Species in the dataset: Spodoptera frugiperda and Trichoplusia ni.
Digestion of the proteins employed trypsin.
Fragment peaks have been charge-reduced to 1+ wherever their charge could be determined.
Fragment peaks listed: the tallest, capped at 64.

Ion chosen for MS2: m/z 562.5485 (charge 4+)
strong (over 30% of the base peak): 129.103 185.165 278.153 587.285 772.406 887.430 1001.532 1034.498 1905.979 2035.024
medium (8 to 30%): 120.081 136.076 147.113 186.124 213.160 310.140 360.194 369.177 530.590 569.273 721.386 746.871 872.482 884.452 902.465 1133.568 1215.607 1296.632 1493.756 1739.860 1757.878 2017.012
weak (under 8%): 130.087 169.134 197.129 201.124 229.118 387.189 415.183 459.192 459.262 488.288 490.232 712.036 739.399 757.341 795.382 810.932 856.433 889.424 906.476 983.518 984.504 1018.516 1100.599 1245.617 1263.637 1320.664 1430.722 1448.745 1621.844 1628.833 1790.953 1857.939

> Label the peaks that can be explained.
147.11: y1+, 278.15: y2+, 490.23: y4+, 587.29: y5+, 772.41: y7+, 887.43: y8+, 1034.50: y9+, 1133.57: y10+, 1296.63: y11+, 810.93: y14++, 1790.95: y16+, 1905.98: y17+, 2035.02: y18+, 712.04: y19+++, 213.16: b2+, 129.10: y1-H2O+, 130.09: y1-NH3+, 569.27: y5-H2O+, 2017.01: y18-H2O+, 185.17: a2+, 169.13: int PV-CO, 186.12: int GK, 197.13: int PV, 201.12: int VE-CO, 229.12: int VE, 310.14: int PPD, 360.19: int PVY, 415.18: int EN[Deamidated]GI, 459.26: int PVYV, 488.29: int KPVY, 120.08: imm(F), 136.08: imm(Y)

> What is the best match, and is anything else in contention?
LVEN[Deamidated]GIKPVYVFDGKPPDMK
Assignment confidence: probable

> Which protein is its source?
Flap endonuclease 1 (LOC118277548, A0A2H1V8V8, Spodoptera frugiperda), residues 74 to 93 (shared; other genes: 1).

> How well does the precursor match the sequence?
The theoretical m/z is 562.5487, which gives an error of -0.4 ppm.

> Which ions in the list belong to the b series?
b2.